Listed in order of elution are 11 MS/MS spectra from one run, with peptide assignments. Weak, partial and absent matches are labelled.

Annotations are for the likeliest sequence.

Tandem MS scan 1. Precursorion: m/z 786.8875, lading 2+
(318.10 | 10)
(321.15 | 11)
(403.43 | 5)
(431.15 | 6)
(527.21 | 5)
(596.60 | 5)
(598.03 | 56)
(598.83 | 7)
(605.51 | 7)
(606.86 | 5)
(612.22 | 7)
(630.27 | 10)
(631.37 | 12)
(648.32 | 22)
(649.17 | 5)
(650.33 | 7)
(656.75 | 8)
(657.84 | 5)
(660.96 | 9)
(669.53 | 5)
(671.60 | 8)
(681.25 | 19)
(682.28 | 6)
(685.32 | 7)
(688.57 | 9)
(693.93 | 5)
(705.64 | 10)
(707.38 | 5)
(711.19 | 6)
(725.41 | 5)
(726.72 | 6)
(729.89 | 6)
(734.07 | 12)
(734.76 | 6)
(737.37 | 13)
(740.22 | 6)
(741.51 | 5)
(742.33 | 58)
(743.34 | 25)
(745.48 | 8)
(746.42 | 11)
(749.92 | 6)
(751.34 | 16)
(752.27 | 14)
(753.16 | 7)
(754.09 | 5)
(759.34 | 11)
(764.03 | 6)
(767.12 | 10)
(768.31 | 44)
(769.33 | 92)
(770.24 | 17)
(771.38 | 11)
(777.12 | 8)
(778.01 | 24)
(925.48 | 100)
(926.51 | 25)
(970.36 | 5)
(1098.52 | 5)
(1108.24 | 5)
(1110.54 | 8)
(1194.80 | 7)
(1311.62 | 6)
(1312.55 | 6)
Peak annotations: 925.48 (y9); 1110.54 (y11 +GQ); 648.32 (b6); 745.48 (b7 +P); 970.36 (b10 +GPA); 1098.52 (b11 +Q); 1311.62 (b13 +NV); 630.27 (b6-H2O); 631.37 (b6-NH3); 778.01 (precursor-H2O++); 649.17 (b6 13C); 926.51 (y9 13C)
Peptide: FLSN(deam)GQPGPAQNVDK (0.98)
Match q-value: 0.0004
Order not shown by the fragments: F1-N4, G5-Q6, G8-A10, N12-V13, D14-K15

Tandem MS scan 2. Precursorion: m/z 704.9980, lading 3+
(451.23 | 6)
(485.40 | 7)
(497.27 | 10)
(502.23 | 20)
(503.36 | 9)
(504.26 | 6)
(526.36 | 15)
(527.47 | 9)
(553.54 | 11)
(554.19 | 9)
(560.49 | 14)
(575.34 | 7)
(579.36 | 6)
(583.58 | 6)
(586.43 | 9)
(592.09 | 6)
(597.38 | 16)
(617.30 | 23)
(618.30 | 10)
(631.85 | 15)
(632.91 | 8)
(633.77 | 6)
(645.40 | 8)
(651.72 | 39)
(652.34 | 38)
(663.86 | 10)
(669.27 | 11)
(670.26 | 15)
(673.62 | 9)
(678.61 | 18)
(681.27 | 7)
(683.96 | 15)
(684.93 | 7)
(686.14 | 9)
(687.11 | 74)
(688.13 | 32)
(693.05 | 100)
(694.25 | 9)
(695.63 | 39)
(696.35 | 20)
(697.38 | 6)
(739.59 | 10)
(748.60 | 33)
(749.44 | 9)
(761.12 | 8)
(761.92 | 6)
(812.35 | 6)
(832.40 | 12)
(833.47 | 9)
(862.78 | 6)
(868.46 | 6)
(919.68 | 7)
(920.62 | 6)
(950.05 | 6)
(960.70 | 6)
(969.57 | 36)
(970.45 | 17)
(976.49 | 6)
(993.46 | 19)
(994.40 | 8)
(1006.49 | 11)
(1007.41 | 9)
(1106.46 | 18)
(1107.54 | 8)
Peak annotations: 502.23 (y4); 617.30 (y5 +D); 832.40 (y7 +QS); 1006.49 (y9 +SS); 560.49 (y10++ +L); 950.05 (y16++); 993.46 (b9); 497.27 (b9++); 1106.46 (b10 +L); 597.38 (b11++ +S); 748.60 (b14++ +SQS); 969.57 (b18++); 575.34 (b6-NH3); 631.85 (b12-H2O++); 739.59 (b14-H2O++); 503.36 (y4 13C); 618.30 (y5 13C); 994.40 (b9 13C); 1007.41 (y9 13C); 1107.54 (b10 13C)
Peptide: AAANTYC(cam)QLLSSQSDNNVR isolated at M+1 (0.99)
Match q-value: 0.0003
Order not shown by the fragments: N4-L9, Q13-S14, N16-V18

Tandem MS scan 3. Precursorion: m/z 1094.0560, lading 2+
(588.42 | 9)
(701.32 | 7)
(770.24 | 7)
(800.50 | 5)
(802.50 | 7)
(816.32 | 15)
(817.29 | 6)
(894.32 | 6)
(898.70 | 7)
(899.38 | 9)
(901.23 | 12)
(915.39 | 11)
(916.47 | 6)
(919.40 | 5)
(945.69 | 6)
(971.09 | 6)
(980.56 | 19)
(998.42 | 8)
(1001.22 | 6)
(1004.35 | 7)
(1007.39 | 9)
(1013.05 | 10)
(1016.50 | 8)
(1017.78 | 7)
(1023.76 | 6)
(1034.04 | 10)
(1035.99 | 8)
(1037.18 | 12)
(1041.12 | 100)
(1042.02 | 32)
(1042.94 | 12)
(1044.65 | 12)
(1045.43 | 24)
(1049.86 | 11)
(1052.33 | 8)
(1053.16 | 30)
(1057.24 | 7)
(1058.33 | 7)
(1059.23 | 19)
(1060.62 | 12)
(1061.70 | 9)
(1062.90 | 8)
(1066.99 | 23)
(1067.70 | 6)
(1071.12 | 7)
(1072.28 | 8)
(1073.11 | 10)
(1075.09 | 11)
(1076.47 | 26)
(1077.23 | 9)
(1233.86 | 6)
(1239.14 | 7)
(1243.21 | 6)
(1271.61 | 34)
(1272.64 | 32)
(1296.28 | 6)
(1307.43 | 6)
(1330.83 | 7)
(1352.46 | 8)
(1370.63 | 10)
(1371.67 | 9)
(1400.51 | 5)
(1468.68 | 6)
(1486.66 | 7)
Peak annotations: 588.42 (y5); 701.32 (y6 +I); 800.50 (y7 +V); 899.38 (y8 +V); 1271.61 (y11 +PDC(cam)); 1037.18 (y18++); 915.39 (b8); 770.24 (b7-NH3); 1468.68 (b13-NH3); 916.47 (b8 13C); 1272.64 (y11 13C)
Peptide: INFGLNQQPDC(cam)VVILNADR isolated at M+1 (0.75); or INFGLNQQ(deam)PDC(cam)VVILNADR (0.05); or none of these (0.20)
A deamidated peptide is hard to tell from a heavier isotope of the unmodified one.

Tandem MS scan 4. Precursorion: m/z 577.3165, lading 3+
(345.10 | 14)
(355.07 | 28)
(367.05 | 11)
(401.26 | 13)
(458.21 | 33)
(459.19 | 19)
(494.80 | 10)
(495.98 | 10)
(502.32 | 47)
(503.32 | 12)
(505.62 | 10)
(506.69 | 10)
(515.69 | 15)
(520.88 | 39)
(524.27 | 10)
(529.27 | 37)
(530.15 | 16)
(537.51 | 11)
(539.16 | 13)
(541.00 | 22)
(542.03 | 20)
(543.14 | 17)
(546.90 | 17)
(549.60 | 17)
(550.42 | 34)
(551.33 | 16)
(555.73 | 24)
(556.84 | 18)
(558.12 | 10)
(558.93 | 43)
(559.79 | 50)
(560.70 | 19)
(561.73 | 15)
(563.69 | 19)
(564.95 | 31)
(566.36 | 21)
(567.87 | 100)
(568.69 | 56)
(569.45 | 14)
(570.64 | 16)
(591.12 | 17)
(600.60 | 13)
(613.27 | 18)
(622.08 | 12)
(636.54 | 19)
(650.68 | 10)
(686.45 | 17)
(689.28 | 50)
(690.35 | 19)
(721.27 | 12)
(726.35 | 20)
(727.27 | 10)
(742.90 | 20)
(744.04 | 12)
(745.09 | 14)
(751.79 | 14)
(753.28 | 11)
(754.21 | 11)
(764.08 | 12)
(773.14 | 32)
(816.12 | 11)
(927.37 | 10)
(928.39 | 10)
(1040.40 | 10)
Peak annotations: 401.26 (y3 +ILR); 458.21 (y4 +G); 529.27 (y5 +A); 689.28 (y6 +C(cam)); 502.32 (y9++ +SNI); 558.93 (y10++ +L); 773.14 (y14++); 613.27 (b6); 726.35 (b7 +L); 927.37 (b9 +SN); 1040.40 (b10 +I); 520.88 (b10++); 636.54 (b12++ +C(cam)A); 721.27 (b14++ +GI); 530.15 (y5 13C); 690.35 (y6 13C); 727.27 (b7 13C)
Peptide: ALVEAELSNIC(cam)AGILR isolated at M+1 (0.99)
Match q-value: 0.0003
Order not shown by the fragments: A1-L2, V3-E6, S8-N9, L15-R16

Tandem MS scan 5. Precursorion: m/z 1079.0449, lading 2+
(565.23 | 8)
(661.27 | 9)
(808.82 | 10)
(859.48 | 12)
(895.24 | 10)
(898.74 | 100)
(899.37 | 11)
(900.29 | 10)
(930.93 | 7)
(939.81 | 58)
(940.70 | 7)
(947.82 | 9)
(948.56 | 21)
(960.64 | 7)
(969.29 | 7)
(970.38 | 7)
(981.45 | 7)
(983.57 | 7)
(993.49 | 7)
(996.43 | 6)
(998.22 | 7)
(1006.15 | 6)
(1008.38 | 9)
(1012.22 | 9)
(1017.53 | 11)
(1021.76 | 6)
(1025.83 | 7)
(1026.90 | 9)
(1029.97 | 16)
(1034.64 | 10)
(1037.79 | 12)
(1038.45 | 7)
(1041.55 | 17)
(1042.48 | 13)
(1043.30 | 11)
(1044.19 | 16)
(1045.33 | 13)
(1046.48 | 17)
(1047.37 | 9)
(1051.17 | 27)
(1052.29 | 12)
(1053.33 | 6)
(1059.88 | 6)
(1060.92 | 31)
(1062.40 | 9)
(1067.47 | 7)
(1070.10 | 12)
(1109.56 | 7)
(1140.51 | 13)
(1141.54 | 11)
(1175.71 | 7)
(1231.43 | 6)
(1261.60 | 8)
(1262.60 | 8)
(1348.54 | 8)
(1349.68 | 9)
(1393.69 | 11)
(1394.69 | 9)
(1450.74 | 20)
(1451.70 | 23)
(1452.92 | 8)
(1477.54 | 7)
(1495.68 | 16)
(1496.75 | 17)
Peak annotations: 565.23 (y4); 1041.55 (y8); 1140.51 (y9 +V); 1393.69 (y12 +PGV); 1450.74 (y13 +G); 898.74 (y16++ +PTF); 899.37 (b9-H2O); 1042.48 (y8 13C); 1141.54 (y9 13C); 1394.69 (y12 13C)
Peptide: FNVPTFGPGVVFDVDYQVR isolated at M+1 (0.90)
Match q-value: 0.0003
Order not shown by the fragments: F1-V3, P4-F6, P8-V10, F12-D15, Y16-R19

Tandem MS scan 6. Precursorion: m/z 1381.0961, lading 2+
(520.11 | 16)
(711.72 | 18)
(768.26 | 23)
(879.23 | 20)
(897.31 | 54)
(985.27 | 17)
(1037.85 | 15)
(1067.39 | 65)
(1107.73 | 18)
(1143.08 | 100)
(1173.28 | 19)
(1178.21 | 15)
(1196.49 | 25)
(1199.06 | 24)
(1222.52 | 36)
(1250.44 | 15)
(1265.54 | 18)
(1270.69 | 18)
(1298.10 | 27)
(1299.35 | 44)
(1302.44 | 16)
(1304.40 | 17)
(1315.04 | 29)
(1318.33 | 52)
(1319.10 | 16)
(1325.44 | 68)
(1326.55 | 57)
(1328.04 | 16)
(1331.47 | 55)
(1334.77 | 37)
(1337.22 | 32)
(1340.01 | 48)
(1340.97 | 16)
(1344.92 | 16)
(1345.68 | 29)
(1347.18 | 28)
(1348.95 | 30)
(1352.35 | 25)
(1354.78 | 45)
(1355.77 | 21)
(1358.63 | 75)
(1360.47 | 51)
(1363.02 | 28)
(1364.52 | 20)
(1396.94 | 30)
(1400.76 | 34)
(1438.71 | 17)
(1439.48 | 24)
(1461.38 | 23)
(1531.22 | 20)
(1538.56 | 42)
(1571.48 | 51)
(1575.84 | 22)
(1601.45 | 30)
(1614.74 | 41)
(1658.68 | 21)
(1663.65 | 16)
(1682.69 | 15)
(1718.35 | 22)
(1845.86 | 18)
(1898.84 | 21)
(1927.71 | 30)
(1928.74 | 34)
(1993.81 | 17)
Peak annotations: 768.26 (y6); 897.31 (y7 +E); 1067.39 (y9 +GI); 1196.49 (y10 +E); 1325.44 (y11 +E); 1438.71 (y12 +I); 1682.69 (y14 +ED); 1927.71 (y16 +NM); 1037.85 (y17++ +F); 1143.08 (y19++ +PI); 1222.52 (y21++ +SA); 1265.54 (y22++ +S); 879.23 (y7-H2O); 1304.40 (b12-H2O); 1845.86 (b17-H2O); 1326.55 (y11 13C); 1928.74 (y16 13C)
Peptide: TESSAPIFNMEDIEEGIEGYEDER isolated at M+1 (0.99)
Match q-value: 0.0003
Order not shown by the fragments: T1-E2, S4-A5, P6-I7, N9-M10, E11-D12, G16-I17, G19-R24

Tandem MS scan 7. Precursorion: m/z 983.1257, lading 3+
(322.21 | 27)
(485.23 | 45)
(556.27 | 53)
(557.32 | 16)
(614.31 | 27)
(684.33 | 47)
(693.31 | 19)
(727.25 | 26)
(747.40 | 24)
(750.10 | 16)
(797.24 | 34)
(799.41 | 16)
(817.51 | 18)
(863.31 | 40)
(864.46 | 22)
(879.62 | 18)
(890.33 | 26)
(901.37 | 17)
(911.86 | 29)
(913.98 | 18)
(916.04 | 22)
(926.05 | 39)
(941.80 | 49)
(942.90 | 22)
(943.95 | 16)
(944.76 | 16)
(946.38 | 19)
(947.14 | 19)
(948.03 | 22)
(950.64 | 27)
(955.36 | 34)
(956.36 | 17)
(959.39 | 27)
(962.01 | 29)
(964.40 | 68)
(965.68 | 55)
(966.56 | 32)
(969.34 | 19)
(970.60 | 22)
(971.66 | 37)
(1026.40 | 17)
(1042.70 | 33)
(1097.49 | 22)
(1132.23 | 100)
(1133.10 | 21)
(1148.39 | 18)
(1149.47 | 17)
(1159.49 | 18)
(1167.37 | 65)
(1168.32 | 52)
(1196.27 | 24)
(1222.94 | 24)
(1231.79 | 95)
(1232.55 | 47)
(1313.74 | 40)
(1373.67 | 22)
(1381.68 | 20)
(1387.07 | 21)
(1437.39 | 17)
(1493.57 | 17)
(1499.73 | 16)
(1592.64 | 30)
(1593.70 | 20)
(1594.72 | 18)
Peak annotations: 322.21 (y2 +FR); 485.23 (y3 +Y); 556.27 (y4 +A); 684.33 (y5 +Q); 1026.40 (y8 +DNL); 1097.49 (y9 +A); 727.25 (y13++); 1042.70 (y19++); 1381.68 (y25++); 693.31 (b6); 863.31 (b8 +GI); 964.40 (b9 +T); 1493.57 (b14); 747.40 (b14++); 1592.64 (b15 +V); 890.33 (b17++ +GE); 1132.23 (b22++); 1196.27 (b23++ +Q); 1231.79 (b24++ +A); 1387.07 (b26++ +YF); 946.38 (b9-H2O); 797.24 (y6 or b15++); 557.32 (y4 13C); 864.46 (b8 13C); 1593.70 (b15 13C)
Peptide: ALYDETGITDDDALVGEAADNLQAYFR isolated at M+1 (0.99)
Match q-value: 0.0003
Order not shown by the fragments: A1-L2, Y3-T6, G7-I8, D10-L14, G16-E17, D20-L22

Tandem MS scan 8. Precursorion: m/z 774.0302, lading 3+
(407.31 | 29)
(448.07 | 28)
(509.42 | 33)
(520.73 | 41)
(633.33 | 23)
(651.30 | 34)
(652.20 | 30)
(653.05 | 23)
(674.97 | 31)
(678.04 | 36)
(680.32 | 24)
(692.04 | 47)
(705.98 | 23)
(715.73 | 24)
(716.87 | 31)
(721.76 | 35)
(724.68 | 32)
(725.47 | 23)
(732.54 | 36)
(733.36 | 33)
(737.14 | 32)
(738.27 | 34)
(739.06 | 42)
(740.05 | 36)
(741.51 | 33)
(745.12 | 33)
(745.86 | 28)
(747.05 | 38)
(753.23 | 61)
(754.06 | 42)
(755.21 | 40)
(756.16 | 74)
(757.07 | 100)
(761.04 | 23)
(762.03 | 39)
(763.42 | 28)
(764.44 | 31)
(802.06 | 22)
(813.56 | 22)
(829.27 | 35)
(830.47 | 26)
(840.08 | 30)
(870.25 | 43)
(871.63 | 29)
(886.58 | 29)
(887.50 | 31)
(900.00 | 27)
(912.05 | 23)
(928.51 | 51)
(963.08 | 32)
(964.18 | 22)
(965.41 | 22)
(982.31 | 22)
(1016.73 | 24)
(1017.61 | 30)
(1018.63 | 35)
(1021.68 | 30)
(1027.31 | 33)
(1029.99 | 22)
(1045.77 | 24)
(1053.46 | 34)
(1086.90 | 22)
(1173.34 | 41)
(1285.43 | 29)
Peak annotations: 813.56 (y7); 407.31 (y7++); 1017.61 (y9 +FG); 509.42 (y9++); 651.30 (b10++); 724.68 (b11++ +F); 753.23 (b12++ +G); 1086.90 (b18++); 715.73 (b11-H2O++); 802.06 (b13++ or b6)
Peptide: SDM(ox)EC(cam)YQEEIFGPVLLLMK isolated at M+2 (0.75); or SDMEC(cam)YQEEIFGPVLLLM(ox)K isolated at M+2 (0.10); or none of these (0.15)
Too few site-determining ions to place the modification firmly.

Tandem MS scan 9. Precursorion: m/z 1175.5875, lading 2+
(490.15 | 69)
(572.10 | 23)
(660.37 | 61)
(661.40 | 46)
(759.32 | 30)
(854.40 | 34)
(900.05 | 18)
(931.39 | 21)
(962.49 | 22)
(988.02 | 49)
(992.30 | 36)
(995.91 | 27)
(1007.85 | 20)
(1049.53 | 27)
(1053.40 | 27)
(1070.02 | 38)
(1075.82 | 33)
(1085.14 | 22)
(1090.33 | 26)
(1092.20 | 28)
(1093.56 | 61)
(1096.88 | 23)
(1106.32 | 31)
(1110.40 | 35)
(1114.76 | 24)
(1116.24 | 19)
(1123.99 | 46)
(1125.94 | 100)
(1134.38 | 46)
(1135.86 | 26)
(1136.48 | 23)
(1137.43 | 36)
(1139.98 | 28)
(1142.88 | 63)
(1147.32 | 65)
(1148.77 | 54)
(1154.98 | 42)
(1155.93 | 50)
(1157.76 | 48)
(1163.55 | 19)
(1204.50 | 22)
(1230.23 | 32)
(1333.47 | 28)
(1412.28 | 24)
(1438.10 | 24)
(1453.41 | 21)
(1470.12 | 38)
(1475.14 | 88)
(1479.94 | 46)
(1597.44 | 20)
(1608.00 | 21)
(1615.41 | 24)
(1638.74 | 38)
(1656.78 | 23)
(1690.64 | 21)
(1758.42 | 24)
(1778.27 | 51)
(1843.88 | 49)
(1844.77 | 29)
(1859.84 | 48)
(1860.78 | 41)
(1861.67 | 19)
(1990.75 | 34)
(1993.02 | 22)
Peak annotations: 490.15 (y4); 660.37 (y6 +GL); 759.32 (y7 +V); 1096.88 (y20++); 1859.84 (b18); 854.40 (y8-H2O); 1860.78 (b18 13C)
Peptide: GVDLDALLDM(ox)SSEDLVGLFPAR isolated at M+1 (0.40); or none of these (0.60)

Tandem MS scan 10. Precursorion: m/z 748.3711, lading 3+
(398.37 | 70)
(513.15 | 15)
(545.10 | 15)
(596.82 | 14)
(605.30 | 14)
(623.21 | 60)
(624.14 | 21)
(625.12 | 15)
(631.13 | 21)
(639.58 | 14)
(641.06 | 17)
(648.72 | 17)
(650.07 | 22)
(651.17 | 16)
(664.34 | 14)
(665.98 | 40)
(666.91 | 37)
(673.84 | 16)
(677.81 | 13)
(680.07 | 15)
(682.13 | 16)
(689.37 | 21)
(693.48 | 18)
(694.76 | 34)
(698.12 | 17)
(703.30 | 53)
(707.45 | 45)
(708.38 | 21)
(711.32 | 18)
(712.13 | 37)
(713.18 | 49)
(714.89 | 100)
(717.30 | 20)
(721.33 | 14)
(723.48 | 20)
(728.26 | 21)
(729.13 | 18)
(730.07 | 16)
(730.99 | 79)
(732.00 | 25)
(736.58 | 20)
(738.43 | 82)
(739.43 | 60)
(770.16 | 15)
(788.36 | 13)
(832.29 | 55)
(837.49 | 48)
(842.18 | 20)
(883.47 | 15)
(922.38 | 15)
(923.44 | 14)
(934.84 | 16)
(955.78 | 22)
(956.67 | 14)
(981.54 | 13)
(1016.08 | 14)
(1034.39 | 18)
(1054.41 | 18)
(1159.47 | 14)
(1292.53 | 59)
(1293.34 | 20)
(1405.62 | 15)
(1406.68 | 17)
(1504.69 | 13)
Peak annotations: 398.37 (y4); 623.21 (y6 +PQ); 738.43 (y7 +D); 837.49 (y8 +V); 596.82 (y11++ +LEI); 832.29 (b7); 1292.53 (b11); 1405.62 (b12 +I); 1504.69 (b13 +V); 605.30 (y6-H2O); 721.33 (y7-NH3); 703.30 (b6 or b12++); 624.14 (y6 13C); 1293.34 (b11 13C)
Peptide: SMLEELESMLEIVDPQPPGK isolated at M+1 (0.90)
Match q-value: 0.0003
Order not shown by the fragments: S1-E7, S8-M9, L10-E11, P15-Q16, P17-K20

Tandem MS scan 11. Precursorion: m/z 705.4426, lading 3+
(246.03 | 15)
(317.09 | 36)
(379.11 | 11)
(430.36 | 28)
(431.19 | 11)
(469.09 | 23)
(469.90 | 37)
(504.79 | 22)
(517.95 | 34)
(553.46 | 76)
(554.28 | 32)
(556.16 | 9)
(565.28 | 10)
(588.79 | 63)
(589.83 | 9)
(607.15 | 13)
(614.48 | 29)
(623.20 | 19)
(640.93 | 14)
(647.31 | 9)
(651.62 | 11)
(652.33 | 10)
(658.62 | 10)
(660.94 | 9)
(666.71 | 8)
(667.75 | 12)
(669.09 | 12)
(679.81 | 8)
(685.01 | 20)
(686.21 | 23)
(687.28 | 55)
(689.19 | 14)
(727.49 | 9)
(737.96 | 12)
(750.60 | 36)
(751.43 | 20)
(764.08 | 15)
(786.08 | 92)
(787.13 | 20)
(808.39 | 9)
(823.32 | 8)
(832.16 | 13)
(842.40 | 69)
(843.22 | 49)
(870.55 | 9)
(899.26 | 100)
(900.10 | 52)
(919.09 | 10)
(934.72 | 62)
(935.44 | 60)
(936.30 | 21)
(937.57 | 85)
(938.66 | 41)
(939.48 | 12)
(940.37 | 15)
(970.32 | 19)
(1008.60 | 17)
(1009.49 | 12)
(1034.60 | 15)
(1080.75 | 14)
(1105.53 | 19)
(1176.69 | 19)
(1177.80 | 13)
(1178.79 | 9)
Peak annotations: 246.03 (y2 +AR); 317.09 (y3 +A); 430.36 (y4 +L); 614.48 (y6 +AL); 727.49 (y7 +L); 937.57 (y9 +PL); 1008.60 (y10 +A); 504.79 (y10++); 808.39 (y16++); 935.44 (b9); 1034.60 (b10 +V); 517.95 (b10++); 1105.53 (b11 +A); 553.46 (b11++); 1176.69 (b12 +A); 588.79 (b12++); 750.60 (b15++ +PLL); 786.08 (b16++ +A); 842.40 (b17++ +L); 899.26 (b18++ +L); 934.72 (b19++ +A); 970.32 (b20++ +A); 823.32 (y8-NH3); 685.01 (b14-H2O++); 431.19 (y4 13C); 936.30 (b9 13C); 938.66 (y9 13C); 1009.49 (y10 13C); 1177.80 (b12 13C)
Peptide: LAGQEPLLLVAAPLLALLAAR isolated at M+1 (0.99)
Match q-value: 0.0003
Order not shown by the fragments: L1-E5, P6-L9, P13-L14

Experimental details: Only two runs are present: one labelled as a control and one labelled 'PDSSalt', probably a salt treatment or a different sample type. Proteolysis was carried out with trypsin. Fragmentation = CID. Fragment masses are of low resolution, good to about 0.5 m/z.